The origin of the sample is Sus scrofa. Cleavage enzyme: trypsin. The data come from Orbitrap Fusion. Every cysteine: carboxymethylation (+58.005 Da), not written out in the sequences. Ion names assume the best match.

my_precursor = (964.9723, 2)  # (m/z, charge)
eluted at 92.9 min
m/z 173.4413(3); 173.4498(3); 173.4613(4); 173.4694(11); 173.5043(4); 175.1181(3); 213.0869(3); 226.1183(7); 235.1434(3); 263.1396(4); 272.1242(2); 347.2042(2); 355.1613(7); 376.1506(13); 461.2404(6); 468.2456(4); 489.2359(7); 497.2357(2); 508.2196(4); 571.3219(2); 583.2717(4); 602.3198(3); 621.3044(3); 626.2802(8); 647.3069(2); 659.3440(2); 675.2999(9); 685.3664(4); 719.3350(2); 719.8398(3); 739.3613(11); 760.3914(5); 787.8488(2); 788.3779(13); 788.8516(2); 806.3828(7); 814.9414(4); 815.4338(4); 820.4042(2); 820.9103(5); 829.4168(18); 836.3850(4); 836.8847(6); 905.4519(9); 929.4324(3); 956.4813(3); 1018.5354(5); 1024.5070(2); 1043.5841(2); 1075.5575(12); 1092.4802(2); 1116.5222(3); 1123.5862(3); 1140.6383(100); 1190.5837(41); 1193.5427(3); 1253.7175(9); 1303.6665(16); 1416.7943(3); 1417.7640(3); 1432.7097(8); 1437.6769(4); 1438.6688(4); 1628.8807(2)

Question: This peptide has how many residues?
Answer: Residue count: 18.

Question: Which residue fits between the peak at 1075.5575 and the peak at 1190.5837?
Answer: gap=115.0262; residue=asparagine (N) with deamidation; residue mass=115.0269

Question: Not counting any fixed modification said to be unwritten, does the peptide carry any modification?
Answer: Yes, list deamidation on N8.

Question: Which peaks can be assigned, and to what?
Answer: y1+ 175.1181, internal DP 213.0869, internal PQ 226.1183, b3+ 272.1242, y3+ 347.2042, internal PQE 355.1613, internal PQEL 468.2456, b5+ 497.2357, y4+ 508.2196, internal PQELN[+0.9840] 583.2717, y5+ 621.3044, b6+ 626.2802, b7+ 739.3613, y7-H2O+ 788.3779, y7+ 806.3828, y15-H2O++ 820.4042, y15++ 829.4168, b8-H2O+ 836.3850, y8+ 905.4519, y9+ 1018.5354, y10+ 1075.5575, y11+ 1190.5837, y12+ 1303.6665, y13+ 1432.7097

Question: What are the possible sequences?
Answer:
1) VGDPQELN[+0.9840]GIVNALCATR, very strong

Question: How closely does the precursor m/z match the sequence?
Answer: The computed m/z is 964.9727; the error is therefore -0.5 ppm.

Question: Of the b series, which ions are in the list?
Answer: b3, b5, b6 and b7.

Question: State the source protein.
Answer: Fatty acid synthase (A0A4X1U8L3), residues 299 to 316; the same sequence is also encoded elsewhere (other genes: 7).